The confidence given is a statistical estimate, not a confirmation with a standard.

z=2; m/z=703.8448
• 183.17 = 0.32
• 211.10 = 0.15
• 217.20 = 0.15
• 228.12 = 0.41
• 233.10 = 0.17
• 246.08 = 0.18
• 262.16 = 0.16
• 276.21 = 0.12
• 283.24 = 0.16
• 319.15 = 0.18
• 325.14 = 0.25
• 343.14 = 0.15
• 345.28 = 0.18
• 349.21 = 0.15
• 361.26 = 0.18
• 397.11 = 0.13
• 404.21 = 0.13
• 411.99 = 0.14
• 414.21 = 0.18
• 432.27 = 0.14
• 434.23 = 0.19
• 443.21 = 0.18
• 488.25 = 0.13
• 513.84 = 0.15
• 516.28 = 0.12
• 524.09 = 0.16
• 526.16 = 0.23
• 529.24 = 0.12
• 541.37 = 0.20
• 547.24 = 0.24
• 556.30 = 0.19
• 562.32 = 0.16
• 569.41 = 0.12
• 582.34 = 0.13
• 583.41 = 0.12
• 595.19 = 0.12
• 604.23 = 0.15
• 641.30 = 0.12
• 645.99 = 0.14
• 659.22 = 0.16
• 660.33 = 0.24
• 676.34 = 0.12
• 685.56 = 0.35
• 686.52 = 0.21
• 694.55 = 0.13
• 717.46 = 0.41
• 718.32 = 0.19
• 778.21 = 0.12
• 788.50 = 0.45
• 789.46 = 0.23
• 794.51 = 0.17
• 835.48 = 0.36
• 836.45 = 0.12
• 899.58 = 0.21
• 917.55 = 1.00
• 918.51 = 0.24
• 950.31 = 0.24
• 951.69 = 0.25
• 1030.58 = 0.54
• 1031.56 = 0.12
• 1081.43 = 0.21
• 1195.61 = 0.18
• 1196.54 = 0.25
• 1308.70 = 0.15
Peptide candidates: {"GTSMIEAGILDGDK": "99%"}
Mods: none | Chemical formula: C58H99N15O23S | Calculated mass: 1405.6759 Da | Error: -0.6 ppm | Explained intensity: 38% | Cleavages seen: 10 of 13 | Neutral mass: 1405.675 Da
Peak labels: 228.12 -> b_3-18, 246.08 -> b_3, 262.16 -> y_2, 319.15 -> y_3, 349.21 -> a_4, 434.23 -> y_4, 529.24 -> y_5-18, 547.24 -> y_5, 660.33 -> y_6, 717.46 -> y_7, 718.32 -> y_7 iso1, 788.50 -> y_8, 789.46 -> y_8 iso1, 917.55 -> y_9, 918.51 -> y_9 iso1, 1030.58 -> y_10, 1031.56 -> y_10 iso1

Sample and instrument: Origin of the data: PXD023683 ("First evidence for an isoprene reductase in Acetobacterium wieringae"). Sample details: organism: enrichment culture (Acetobacterium wieringae and Comamonas sp.); material: cells; medium: H2/bicarbonate minimal medium; treatment: isoprene; time: 10 days. The digest was prepared with trypsin. Data were collected with HCD fragmentation on Orbitrap Fusion Lumos. Fragment masses are of low resolution, good to about 0.5 m/z.